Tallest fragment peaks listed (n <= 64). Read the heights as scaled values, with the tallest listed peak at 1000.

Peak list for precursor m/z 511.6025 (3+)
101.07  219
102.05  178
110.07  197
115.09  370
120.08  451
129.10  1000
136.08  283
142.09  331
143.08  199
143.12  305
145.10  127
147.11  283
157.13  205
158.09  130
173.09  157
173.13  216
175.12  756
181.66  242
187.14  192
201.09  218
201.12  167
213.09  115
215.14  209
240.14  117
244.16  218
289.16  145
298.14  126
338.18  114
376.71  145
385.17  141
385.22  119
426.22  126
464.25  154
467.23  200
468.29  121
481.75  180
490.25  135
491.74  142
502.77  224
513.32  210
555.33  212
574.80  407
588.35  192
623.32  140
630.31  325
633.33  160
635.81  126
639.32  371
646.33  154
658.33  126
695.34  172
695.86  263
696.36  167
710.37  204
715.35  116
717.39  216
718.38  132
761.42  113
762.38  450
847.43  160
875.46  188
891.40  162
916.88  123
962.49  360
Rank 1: AALEK[Carboxymethyl]SLEDTKNR [75%]
Observed mass: 1531.786 Da
Assigned peaks: 102.05 E immonium, 115.09 a2+, 143.08 b2+, 158.09 y1-NH3+, 175.12 y1+, 289.16 y2+, 481.75 y8++, 574.80 y9++, 630.31 y10-H2O++, 633.33 y5+, 639.32 y10++, 695.86 y11++, 762.38 y6+, 875.46 y7+, 962.49 y8+

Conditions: Sampled organism(s): Mus musculus. Sample conditions: material: keratinocytes; genotype: Cre-inducible TurboID-MAP3K1 transgenic. Proteins were proteolysed with trypsin. The measurements used Orbitrap Eclipse as the mass spectrometer and HCD for fragmentation.